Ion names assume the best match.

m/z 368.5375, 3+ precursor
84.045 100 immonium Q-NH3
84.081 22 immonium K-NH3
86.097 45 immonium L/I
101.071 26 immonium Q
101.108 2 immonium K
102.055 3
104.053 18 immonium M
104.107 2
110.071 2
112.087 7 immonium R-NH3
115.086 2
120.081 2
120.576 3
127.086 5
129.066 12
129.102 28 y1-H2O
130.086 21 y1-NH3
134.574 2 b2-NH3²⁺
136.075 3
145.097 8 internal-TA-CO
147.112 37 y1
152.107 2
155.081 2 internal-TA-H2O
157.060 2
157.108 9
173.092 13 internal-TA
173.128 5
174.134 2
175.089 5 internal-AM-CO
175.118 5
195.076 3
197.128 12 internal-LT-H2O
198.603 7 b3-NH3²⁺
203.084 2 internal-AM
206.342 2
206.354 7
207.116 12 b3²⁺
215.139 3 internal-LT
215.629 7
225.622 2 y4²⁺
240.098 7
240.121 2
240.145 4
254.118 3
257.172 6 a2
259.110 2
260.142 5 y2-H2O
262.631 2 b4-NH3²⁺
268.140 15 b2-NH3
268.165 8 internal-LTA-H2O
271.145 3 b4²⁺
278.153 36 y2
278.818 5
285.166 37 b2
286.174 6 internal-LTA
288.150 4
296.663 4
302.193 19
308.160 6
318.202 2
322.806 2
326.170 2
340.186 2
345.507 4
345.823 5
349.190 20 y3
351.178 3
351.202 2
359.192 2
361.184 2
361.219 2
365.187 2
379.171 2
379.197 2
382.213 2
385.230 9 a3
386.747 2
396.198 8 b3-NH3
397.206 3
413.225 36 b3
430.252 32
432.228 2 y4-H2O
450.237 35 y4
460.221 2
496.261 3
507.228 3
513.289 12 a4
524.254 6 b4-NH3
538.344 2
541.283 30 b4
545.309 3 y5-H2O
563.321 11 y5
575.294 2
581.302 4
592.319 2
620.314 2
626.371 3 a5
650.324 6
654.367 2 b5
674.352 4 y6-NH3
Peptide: RQQQLTAMK (99%)
Modifications: none; Molecular formula: C45H82N16O14S; Explained intensity: 74%; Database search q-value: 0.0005; Neutral mass: 1102.591 Da; Order not fixed by the main ion series: R1-Q2

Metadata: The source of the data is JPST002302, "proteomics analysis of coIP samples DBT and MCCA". Organism of origin: Mus musculus. Sample details: treatment: IgG control pull-down. Proteins were proteolysed with trypsin. Acquisition details: instrument Q Exactive, fragmentation HCD.